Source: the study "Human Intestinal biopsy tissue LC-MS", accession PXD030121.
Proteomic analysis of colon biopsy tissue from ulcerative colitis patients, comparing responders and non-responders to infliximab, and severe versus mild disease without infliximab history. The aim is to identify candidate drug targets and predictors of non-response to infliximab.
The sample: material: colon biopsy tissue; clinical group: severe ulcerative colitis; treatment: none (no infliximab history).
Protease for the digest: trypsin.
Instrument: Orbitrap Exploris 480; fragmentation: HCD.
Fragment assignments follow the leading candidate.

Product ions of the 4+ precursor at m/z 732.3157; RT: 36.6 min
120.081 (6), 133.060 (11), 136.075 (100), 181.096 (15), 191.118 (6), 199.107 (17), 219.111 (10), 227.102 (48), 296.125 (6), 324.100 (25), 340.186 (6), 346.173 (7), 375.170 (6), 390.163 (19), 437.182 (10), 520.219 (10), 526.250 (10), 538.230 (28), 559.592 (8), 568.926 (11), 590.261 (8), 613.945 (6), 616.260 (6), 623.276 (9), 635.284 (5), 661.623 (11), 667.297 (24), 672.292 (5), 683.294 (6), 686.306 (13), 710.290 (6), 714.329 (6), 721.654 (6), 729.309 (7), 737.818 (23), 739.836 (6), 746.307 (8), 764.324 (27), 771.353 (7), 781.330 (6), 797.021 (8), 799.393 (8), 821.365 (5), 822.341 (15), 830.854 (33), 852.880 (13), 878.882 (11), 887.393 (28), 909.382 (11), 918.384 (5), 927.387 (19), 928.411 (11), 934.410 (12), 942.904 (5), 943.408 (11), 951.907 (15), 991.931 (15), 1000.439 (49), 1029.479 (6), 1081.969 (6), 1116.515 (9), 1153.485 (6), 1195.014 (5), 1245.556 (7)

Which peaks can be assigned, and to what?
136.075: imm(Y)
1000.439: y17^2+
227.102: int(PE)
830.854: y14^2+
538.230: b4
887.393: y15^2+
764.324: b6
324.100: b2
667.297: y17^3+
737.818: y12^2+
390.163: int(PEY)
927.387: b7
199.107: int(TP)
951.907: y16^2+
181.096: int(TP-H2O)
991.931: y17-NH3^2+
822.341: y14-NH3^2+
943.408: y16-NH3^2+
133.060: y1
878.882: y15-NH3^2+
909.382: b7-H2O
437.182: b3
526.250: int(PELGE)
520.219: b4-H2O
623.276: y21^4+
797.021: y20^3+
746.307: b6-H2O
1245.556: y21^2+
729.309: y12-NH3^2+
296.125: y2
375.170: int(C(cam)LT)
340.186: int(PEL)
721.654: y18^3+
781.330: y6
710.290: y5
1081.969: y18^2+
1153.485: b9
616.260: int(PEYPE)
918.384: y7
1195.014: y20^2+
942.904: y16-H2O^2+
635.284: b5

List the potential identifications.
YC(cam)LTPEYPELGEPAHNHHAHNYYN
Est. probability: 0.99
Other contenders: none in contention